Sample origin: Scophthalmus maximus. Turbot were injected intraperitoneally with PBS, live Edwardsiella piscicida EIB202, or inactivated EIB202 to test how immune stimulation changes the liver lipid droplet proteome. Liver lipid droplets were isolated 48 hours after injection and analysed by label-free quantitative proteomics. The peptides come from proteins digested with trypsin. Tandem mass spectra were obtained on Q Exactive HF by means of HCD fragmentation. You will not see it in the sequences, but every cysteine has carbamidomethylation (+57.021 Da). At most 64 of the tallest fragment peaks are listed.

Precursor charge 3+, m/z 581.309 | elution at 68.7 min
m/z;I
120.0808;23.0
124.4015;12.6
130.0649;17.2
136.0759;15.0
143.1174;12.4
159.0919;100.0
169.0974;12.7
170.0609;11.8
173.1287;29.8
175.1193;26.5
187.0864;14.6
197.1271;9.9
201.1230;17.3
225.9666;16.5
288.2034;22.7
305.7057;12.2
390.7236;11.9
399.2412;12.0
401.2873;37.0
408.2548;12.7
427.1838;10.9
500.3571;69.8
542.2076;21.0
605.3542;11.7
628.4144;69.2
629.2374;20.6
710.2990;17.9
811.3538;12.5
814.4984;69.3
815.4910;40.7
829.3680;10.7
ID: LSPAEEDSVWQVIIR (0.99)
Mods: none | Chemical formula: C78H124N20O25 | Backbone bonds with an ion: 7 of 14 | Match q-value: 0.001 | Measured neutral mass: 1740.905 Da | Residues the ladder does not order: L1-S2, P3-V9
Peaks accounted for: 159.0919 (W immonium) | 169.0974 (internal PA) | 173.1287 (a2) | 175.1193 (y1) | 201.1230 (b2) | 288.2034 (y2) | 399.2412 (y6-NH3++) | 401.2873 (y3) | 427.1838 (internal PAEE) | 500.3571 (y4) | 542.2076 (internal PAEED) | 628.4144 (y5) | 811.3538 (b8-H2O) | 814.4984 (y6)